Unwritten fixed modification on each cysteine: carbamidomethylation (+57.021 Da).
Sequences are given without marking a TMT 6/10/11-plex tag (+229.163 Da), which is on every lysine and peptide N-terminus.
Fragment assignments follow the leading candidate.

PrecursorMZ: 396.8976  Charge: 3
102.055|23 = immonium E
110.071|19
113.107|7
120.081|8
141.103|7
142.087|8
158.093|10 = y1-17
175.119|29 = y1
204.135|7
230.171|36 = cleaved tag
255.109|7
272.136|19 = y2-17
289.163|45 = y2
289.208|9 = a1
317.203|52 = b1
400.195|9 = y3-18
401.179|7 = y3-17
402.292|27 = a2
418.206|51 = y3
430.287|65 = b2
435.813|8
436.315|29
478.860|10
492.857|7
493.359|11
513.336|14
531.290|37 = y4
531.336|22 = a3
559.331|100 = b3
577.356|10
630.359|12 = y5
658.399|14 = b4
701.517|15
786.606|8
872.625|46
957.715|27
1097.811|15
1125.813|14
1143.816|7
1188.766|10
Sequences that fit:
1) SIEVIENR, confident, 99%
Chemical formula: C48[13C]4H90N13[15N]O17
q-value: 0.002
Source protein: Nuclear autoantigenic sperm protein (NASP, P49321)
Organism: Homo sapiens
Stretches of unproven order: none

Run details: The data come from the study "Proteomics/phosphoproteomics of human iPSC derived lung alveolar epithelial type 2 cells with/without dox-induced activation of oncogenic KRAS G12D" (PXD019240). Taxonomy: Homo sapiens. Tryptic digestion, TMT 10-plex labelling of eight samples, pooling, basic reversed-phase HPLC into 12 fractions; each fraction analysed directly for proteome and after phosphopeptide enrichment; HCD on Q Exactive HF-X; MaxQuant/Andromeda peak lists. Sample details: strain: iPSC line with NKX2-1 GFP and SFTPC tdTomato reporters; material: iPSC-derived alveolar epithelial type 2 cells; genotype: doxycycline-inducible KRAS G12D in AAVS1; extract: whole proteome; tmt mix: doxycycline vs vehicle. The peptides result from digestion with trypsin. Instrument for these spectra: Q Exactive HF-X. Note that fragments of known charge are reported as if singly charged.